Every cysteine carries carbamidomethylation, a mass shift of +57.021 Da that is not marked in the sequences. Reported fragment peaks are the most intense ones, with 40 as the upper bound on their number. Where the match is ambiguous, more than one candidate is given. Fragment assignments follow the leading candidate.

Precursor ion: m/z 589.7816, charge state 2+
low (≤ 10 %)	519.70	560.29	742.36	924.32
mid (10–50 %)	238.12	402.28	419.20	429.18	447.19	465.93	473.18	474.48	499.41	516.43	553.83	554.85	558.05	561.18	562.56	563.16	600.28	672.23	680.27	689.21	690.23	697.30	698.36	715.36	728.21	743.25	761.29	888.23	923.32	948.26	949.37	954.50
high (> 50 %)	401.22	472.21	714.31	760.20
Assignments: 238.12 = y2; 401.22 = y3; 402.28 = y3 M+1; 447.19 = b4-H2O; 472.21 = y4; 473.18 = y4 M+1; 561.18 = b5-H2O; 600.28 = y5; 689.21 = b6-H2O; 697.30 = y6-NH3; 698.36 = y6-NH3 M+1; 714.31 = y6; 715.36 = y6 M+1; 760.20 = b7-H2O; 923.32 = b8-H2O; 948.26 = y8; 949.37 = y8 M+1
Assignment: ETSFNQAYGR(+6) - 99%
Formula: C44[13C]6H73N15O18 | Calculated monoisotopic mass: 1177.5459 Da | Share of listed intensity explained: 63% | Backbone bonds with an ion: 6 of 9 | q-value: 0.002 | Protein: Serine/threonine-protein kinase mTOR (MTOR, P42345) | Stretches of unproven order: E1-T2, S3-F4, G9-R10

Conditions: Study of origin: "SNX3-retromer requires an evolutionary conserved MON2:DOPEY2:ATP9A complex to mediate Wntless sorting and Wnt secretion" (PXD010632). This sample is of Homo sapiens origin. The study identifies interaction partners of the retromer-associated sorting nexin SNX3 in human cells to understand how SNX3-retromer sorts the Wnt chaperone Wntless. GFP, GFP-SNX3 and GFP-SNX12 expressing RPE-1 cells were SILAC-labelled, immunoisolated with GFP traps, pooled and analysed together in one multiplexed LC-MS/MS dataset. The sample: strain: RPE-1; material: cell lysate; extract: GFP nanotrap immunoprecipitation; silac channels: GFP (light), GFP-SNX3 (medium), GFP-SNX12 (heavy). Proteins were cut into peptides with trypsin. Measured on LTQ Orbitrap Velos (CID). MS2 resolution: low (0.5 m/z tolerance).